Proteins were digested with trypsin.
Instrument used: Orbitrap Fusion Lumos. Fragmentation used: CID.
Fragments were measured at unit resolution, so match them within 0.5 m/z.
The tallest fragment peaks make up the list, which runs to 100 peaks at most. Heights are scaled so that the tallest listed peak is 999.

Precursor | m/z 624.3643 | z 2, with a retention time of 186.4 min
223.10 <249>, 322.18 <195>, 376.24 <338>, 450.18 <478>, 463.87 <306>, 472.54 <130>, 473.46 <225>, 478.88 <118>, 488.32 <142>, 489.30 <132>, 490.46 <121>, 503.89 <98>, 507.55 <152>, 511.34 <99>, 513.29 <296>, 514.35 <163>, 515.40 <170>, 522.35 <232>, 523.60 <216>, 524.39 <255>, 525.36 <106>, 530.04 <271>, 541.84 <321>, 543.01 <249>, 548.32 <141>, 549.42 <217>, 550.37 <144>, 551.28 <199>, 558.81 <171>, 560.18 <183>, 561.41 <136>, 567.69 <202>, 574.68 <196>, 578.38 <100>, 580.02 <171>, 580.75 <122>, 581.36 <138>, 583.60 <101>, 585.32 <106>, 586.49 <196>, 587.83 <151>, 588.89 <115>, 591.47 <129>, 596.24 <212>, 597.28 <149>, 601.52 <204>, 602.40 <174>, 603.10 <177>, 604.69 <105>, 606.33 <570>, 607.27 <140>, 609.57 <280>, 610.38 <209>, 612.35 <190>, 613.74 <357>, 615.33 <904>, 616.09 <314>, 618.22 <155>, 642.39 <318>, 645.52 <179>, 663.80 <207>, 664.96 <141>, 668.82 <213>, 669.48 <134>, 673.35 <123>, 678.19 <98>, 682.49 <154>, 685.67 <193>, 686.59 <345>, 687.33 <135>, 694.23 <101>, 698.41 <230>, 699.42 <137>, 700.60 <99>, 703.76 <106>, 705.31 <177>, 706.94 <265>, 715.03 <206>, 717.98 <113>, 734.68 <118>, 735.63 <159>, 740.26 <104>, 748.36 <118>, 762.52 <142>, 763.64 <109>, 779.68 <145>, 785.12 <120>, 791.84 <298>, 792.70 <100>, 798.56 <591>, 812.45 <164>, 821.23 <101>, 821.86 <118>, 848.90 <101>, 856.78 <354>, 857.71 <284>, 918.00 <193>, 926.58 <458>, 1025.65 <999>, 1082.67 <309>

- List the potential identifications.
  (+229.16)-ITVVGVGAVGM(+15.99) [0.99]

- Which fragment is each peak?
  223.10 y2, 322.18 y3, 450.18 y5, 606.33 y7, 705.31 y8, 642.39 b4, 798.56 b6, 926.58 b8, 1025.65 b9, 1082.67 b10, 515.40 a3, 615.33 precursor-H2O 2+, 607.27 y7 isotope